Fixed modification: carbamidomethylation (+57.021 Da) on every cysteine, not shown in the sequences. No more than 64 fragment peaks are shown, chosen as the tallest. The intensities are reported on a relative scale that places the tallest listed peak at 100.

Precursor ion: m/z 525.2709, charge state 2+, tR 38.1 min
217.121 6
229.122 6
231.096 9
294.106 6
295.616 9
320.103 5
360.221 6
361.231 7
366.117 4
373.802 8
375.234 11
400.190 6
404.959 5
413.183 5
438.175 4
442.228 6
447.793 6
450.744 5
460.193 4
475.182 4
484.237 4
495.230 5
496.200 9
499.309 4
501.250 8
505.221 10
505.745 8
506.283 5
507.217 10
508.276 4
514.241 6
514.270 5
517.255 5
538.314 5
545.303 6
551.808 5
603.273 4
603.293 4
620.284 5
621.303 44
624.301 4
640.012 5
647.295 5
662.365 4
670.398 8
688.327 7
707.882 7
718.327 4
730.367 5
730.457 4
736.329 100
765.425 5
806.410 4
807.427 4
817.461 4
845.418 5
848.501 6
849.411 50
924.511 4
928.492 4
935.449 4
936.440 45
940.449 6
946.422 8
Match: ISIDDMLSR (prob. 0.99)
Modifications: none | Calculated monoisotopic mass: 1048.5223 Da | Error: +4.7 ppm | Bonds covered: 5 of 8 | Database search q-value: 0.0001 | From protein: phosphoenolpyruvate--protein phosphotransferase (ptsP, Q57B21) | Position in protein: 230-238
Annotated peaks: y3 (375.23); internal-IDDM (475.18); y5-H2O (603.29); y5 (621.30); y6 (736.33); y7 (849.41); y8 (936.44)

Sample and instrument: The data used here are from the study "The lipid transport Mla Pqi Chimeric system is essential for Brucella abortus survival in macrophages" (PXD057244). Source species: Brucella abortus. The digest was prepared with trypsin. The instrument was timsTOF Pro.